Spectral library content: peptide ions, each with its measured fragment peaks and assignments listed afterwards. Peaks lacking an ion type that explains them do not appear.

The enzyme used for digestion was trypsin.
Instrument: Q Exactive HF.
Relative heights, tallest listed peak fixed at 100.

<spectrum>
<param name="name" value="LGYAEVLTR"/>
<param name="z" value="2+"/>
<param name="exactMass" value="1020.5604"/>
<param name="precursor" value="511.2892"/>
<m_z>136.075 175.118 688.397 334.175 908.481 102.055 617.360 171.112 158.092 143.117 488.315</m_z>
<ab>100 28 23 13 8 7 6 5 5 4 4</ab>
<annotation>"imm. Y" "y1+" "y6+" "b3+" "y8+" "imm. E" "y5+" "b2+" "y1-NH3+" "a2+" "y4+"</annotation>
</spectrum>
Estimated confidence: confident, 99%

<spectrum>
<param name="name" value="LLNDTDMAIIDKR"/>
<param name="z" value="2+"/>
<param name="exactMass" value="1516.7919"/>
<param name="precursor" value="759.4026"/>
<m_z>303.213 199.180 175.118 1291.626 227.174 1062.556 846.484 961.511 715.446 646.317 1177.585 644.409 418.239 531.327 230.077 228.134 341.215 200.138 694.348 446.148 589.289 343.159 456.240</m_z>
<ab>100 84 59 43 36 35 31 28 24 22 21 20 16 16 14 10 8 8 8 7 7 7 7</ab>
<annotation>"y2+" "a2+" "y1+" "y11+" "b2+" "y9+" "y7+" "y8+" "y6+" "y11++" "y10+" "y5+" "y3+" "y4+" "internal-ND" "internal-LN" "b3+" "internal-LN-CO" "y12-NH3++" "internal-NDTD" "y10++" "internal-LND" "b4+"</annotation>
</spectrum>
Estimated confidence: confident, 99%

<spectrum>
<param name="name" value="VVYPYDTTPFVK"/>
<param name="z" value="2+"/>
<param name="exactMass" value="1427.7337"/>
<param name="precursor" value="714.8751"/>
<m_z>136.075 199.143 171.148 490.301 120.080 534.271 1067.536 129.102 233.128 147.112 970.485 807.420 261.122 130.086 692.398 376.148 1230.609 245.128 344.197 246.181 615.804 591.342 578.245 362.205</m_z>
<ab>100 60 58 50 49 43 42 32 31 30 28 26 16 15 14 13 11 9 9 9 8 6 6 5</ab>
<annotation>"imm. Y" "b2+" "a2+" "y4+" "imm. F" "y9++" "y9+" "y1-H2O+" "internal-YP-CO" "y1+" "y8+" "y7+" "internal-YP" "y1-NH3+" "y6+" "internal-PYD" "y10+" "internal-PF" "b3-H2O+" "y2+" "y10++" "y5+" "internal-PYDTT" "b3+"</annotation>
</spectrum>
Estimated confidence: confident, 99%